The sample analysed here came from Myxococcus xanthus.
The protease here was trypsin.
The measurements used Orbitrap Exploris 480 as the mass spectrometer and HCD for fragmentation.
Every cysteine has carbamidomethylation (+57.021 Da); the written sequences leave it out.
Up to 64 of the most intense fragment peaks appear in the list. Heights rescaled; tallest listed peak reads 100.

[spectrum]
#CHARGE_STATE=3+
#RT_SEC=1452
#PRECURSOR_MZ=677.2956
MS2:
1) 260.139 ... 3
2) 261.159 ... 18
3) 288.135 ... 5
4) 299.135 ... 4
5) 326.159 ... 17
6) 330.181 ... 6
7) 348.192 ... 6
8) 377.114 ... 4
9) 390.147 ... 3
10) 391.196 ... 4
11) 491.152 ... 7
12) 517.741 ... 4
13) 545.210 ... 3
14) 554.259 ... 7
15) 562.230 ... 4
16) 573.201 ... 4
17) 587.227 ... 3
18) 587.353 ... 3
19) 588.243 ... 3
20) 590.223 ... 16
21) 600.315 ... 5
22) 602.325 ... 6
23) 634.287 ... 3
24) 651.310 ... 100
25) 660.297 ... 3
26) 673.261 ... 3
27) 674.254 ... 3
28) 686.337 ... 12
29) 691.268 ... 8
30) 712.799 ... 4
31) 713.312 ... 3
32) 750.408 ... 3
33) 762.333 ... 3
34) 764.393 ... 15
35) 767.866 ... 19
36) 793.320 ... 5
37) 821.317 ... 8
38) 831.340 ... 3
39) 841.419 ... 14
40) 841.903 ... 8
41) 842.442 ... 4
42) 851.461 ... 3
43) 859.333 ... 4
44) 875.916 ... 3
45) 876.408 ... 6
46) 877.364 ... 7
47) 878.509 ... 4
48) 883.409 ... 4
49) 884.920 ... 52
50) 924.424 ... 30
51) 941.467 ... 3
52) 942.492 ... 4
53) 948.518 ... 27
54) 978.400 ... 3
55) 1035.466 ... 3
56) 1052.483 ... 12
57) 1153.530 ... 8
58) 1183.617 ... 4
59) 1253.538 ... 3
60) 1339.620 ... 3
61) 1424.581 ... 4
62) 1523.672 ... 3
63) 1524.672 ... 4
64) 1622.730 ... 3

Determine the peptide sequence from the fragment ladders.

The precursor appears at m/z 677.2956 with charge 3+; its neutral mass is 2028.865 Da.

Starting from water plus a proton (19.018), the y series reads from the C-terminus:
y? 391.196: +372.178 = a gap consistent with W + W
y? 554.259: +163.063 = Y
y? 651.310: +97.051 = P
y? 764.393: +113.083 = L/I
y? 924.424: +160.031 = C(+57.02)
y? 1052.483: +128.059 = Q
y? 1153.530: +101.047 = T
y? 1339.620: +186.090 = W
Gap between the last y ion and the whole peptide (MH+): 690.25 = an unread stretch

The b series goes from the N-terminus, and its starting value is a proton (1.007):
b? 377.114: +376.107 = an unread stretch
b? 491.152: +114.038 = N
b? 590.223: +99.071 = V
b? 691.268: +101.045 = T
b? 978.400: +287.132 = a gap (could be M + R, or T + W, in either order)

Sequence with mass gaps: (376.107 Da)NVTWTQCLPY(372.178 Da). Any L could be I.

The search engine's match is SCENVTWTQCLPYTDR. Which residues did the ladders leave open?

376.107 Da is SC[Carbamidomethyl]E, whose residues add up to 376.105.
372.178 Da is TDR, whose residues add up to 372.176.
The whole peptide comes to 2028.867 Da, against 2028.865 measured.

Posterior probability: 0.99
Assigned peaks: internal TW-28 260.14, internal TW 288.14, y5^2+ 326.16, b3 377.11, internal TQC 390.15, y3 391.20, b4 491.15, y8-18^2+ 517.74, y4 554.26, a5 562.23, b5-17 573.20, b5 590.22, y5-17 634.29, y5 651.31, b6-18 673.26, b6 691.27, y6 764.39, b7-18 859.33, y7 924.42, b8 978.40, y8-17 1035.47, y8 1052.48, y9 1153.53, y10 1339.62
Likely interfering peptide: FISFYGDNHPTYAGNVVK (3+), giving b2 261.16, b3 348.19, y6 587.35, y8 851.46, y9 948.52